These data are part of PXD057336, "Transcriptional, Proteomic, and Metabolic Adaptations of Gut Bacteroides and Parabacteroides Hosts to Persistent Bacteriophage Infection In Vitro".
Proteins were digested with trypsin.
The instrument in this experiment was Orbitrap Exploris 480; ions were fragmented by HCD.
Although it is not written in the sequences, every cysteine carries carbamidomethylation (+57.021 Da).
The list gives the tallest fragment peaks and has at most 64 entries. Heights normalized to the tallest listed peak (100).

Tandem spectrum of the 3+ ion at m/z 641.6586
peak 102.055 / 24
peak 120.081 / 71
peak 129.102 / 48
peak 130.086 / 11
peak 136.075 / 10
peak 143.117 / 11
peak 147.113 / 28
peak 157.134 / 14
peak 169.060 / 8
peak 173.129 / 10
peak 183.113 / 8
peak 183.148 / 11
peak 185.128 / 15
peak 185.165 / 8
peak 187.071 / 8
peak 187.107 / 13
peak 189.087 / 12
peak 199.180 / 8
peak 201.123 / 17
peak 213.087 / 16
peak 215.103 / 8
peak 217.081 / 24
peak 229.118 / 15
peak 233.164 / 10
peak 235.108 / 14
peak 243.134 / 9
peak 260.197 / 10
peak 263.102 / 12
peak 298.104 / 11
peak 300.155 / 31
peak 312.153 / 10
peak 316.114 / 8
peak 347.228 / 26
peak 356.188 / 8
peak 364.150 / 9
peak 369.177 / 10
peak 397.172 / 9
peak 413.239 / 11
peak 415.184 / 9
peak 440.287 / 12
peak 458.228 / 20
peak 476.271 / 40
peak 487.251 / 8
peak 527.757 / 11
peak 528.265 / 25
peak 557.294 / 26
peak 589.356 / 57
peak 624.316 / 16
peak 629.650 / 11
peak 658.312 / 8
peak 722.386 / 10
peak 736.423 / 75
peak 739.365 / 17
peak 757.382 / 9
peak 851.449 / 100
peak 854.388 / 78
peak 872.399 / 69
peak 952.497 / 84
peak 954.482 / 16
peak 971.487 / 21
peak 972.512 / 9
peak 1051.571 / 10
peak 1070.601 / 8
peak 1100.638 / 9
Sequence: EGEVKDVDVTDFIESLK [0.99]
Monoisotopic mass: 1921.9521 Da
Error: +1.0 ppm
Intensity explained: 74%
Cleavages seen: 14 of 16
Precursor neutral mass: 1921.954 Da
Interpreted peaks: 102.055 [a1], 120.081 [imm F], 129.102 [y1-H2O], 130.086 [y1-NH3], 147.113 [y1], 169.060 [b2-H2O], 173.129 [int. VT-CO], 183.113 [int. VT-H2O], 187.071 [b2], 187.107 [int. DV-CO], 189.087 [int. TD-CO], 201.123 [int. VT], 215.103 [int. DV], 217.081 [int. TD], 229.118 [int. EV], 235.108 [int. DF-CO], 243.134 [int. IE], 260.197 [y2], 263.102 [int. DF], 298.104 [b3-H2O], 316.114 [b3], 347.228 [y3], 364.150 [int. TDF], 397.172 [b4-H2O], 415.184 [b4], 458.228 [int. KDVD], 476.271 [y4], 527.757 [b10-H2O^2], 589.356 [y5], 658.312 [b6], 736.423 [y6], 739.365 [b7-H2O], 757.382 [b7], 851.449 [y7], 854.388 [b8-H2O], 872.399 [b8], 952.497 [y8], 1051.571 [y9]